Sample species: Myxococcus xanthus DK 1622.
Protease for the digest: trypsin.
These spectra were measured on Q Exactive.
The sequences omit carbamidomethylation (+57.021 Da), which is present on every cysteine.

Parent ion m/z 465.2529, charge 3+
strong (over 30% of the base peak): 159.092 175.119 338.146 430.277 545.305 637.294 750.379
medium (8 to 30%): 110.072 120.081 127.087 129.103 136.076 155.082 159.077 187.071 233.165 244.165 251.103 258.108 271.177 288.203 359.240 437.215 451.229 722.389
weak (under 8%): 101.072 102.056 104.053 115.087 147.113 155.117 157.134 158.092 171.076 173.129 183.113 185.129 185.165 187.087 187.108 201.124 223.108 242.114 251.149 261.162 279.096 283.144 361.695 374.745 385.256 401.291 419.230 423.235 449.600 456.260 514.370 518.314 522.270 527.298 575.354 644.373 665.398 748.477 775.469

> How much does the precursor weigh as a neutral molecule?
With 1.00728 as the proton mass, (m/z − 1.00728) × 3 = 1392.737 Da.

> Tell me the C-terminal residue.
Residue: arginine (R).

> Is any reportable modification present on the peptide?
None.

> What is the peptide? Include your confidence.
AEHIADLVDAAIR (99%)

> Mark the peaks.
545.31 is y5, 637.29 is b6, 430.28 is y4, 175.12 is y1, 750.38 is b7, 338.15 is b3, 110.07 is imm(H), 359.24 is y3, 451.23 is b4, 258.11 is int DAA, 288.20 is y2, 437.22 is int HIAD, 722.39 is a7, 159.08 is int AD-CO, 271.18 is y2-NH3, 187.07 is int AD, 644.37 is y6, 251.15 is int HI, 522.27 is b5, 158.09 is y1-NH3, 157.13 is int IA-CO, 102.06 is imm(E), 185.13 is int IA, 423.24 is a4, 527.30 is y5-H2O

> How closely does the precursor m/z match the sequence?
The calculated m/z comes out at 465.2527, for an error of +0.5 ppm.